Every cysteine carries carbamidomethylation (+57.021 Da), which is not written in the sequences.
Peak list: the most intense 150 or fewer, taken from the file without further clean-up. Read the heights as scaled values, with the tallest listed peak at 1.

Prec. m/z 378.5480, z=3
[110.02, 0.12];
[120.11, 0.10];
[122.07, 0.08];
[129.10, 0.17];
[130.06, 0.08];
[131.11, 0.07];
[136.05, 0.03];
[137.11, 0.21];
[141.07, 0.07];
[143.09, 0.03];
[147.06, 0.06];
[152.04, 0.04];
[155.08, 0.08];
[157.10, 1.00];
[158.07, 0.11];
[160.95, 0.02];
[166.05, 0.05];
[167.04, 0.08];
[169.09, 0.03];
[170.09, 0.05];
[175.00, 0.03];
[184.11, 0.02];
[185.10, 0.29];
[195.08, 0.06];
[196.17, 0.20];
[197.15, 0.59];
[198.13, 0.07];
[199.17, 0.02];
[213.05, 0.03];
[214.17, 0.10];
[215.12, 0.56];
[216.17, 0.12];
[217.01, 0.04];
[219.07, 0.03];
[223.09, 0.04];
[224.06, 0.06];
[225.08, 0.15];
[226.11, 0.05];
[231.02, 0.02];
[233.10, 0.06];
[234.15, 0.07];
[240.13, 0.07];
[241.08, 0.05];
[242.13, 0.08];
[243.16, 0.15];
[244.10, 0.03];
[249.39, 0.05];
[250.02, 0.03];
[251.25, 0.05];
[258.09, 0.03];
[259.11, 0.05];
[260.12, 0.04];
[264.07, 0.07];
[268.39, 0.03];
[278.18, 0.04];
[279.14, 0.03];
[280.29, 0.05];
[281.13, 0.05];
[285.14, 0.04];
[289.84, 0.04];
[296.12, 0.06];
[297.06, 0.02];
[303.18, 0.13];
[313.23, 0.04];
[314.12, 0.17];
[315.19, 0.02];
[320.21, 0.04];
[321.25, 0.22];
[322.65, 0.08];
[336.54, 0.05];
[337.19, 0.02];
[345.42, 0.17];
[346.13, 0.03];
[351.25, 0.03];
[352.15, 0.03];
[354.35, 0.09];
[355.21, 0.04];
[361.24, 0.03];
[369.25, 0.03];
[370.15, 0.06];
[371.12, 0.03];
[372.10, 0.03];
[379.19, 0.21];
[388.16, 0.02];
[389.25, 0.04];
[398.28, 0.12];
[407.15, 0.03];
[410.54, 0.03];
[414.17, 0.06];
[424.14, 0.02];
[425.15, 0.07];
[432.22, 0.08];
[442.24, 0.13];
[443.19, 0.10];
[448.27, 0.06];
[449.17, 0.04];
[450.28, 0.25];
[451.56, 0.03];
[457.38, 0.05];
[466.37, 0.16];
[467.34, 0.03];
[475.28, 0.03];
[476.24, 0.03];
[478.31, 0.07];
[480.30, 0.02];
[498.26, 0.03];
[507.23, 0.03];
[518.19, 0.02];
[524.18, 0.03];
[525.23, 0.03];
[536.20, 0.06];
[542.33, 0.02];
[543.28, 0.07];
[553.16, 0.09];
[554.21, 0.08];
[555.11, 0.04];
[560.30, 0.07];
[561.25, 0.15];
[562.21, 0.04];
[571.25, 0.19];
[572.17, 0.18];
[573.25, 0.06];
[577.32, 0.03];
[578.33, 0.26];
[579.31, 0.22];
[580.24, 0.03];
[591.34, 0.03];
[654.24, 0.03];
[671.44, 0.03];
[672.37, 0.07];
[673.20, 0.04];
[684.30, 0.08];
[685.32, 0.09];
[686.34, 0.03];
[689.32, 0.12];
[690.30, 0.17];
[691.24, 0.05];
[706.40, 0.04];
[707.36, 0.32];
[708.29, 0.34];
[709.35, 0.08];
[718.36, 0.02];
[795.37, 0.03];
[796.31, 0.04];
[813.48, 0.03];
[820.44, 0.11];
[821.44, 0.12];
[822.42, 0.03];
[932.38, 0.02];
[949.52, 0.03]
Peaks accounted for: 157.10 (a2), 707.36 (y5), 185.10 (b2), 578.33 (y4), 450.28 (y3), 321.25 (y2), 137.11 (y1-H2O), 314.12 (b3), 690.30 (y5-NH3), 466.37 (y7-H2O²⁺), 561.25 (y4-NH3), 303.18 (y2-H2O), 398.28 (b7-H2O²⁺), 689.32 (y5-H2O), 820.44 (y6), 214.17 (b4²⁺), 354.35 (y5²⁺), 155.08 (y1), 432.22 (y3-H2O), 167.04 (b2-H2O), 684.30 (b6), 691.24 (y5-NH3+i), 562.21 (y4-NH3+i), 813.48 (b7), 949.52 (y7)
Shortlist:
* ALELEQER[Label:13C(6)15N(4)]K[Label:13C(6)15N(2)], almost certain, 99%
Calculated mass: 1132.6207 Da
Explained intensity: 34%
Bond coverage: 7 of 8
Protein match: Moesin (MSN, P26038)
Order not shown by the fragments: A1-L2

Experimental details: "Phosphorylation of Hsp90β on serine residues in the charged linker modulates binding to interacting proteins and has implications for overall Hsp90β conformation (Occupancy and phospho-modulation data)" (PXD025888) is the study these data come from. Sample from Homo sapiens. Measurements were performed with Orbitrap Fusion as the instrument. MS2 resolution: low (0.5 m/z tolerance).